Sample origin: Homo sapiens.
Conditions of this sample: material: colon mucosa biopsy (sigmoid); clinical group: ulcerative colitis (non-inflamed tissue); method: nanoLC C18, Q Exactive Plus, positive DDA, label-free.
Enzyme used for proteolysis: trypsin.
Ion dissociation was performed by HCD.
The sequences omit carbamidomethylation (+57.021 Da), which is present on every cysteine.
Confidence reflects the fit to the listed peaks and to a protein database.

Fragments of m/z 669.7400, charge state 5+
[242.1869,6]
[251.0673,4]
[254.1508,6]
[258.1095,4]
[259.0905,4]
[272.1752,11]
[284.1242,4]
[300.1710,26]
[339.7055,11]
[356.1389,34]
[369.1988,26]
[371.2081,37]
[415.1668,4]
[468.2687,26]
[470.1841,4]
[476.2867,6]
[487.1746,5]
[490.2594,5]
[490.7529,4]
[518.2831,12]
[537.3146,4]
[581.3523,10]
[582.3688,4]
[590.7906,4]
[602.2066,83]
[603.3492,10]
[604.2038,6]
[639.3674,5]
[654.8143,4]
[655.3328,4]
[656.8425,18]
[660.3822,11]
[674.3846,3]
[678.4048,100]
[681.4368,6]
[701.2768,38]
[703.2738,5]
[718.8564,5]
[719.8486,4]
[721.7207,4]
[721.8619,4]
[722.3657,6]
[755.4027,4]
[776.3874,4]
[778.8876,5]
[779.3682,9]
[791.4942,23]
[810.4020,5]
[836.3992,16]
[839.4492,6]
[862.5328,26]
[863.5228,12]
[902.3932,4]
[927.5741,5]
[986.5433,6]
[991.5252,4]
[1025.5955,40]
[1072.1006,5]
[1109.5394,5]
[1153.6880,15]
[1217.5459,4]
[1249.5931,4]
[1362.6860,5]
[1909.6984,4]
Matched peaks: 678.4048 = y6, 602.2066 = b5, 1025.5955 = y9, 701.2768 = b6, 356.1389 = b3, 862.5328 = y8, 369.1988 = y3, 468.2687 = y4, 791.4942 = y7, 1153.6880 = y10, 339.7055 = y6++, 581.3523 = y5, 242.1869 = internal IK, 476.2867 = internal LKYA, 839.4492 = y23+++, 487.1746 = b4, 703.2738 = b13++, 415.1668 = b7++
Assignment: SHMMDVQGSTQ[Deamidated]DSAIKDFVLKYALPLVGHR [0.55]; alternatively SHMMDVQ[Deamidated]GSTQDSAIKDFVLKYALPLVGHR [0.25]; alternatively SHMMDVQGSTQDSAIKDFVLKYALPLVGHR isolated at M+1 [0.05]
Source protein: Protein disulfide-isomerase A4 (PDIA4, P13667)
Measured neutral mass: 3343.664 Da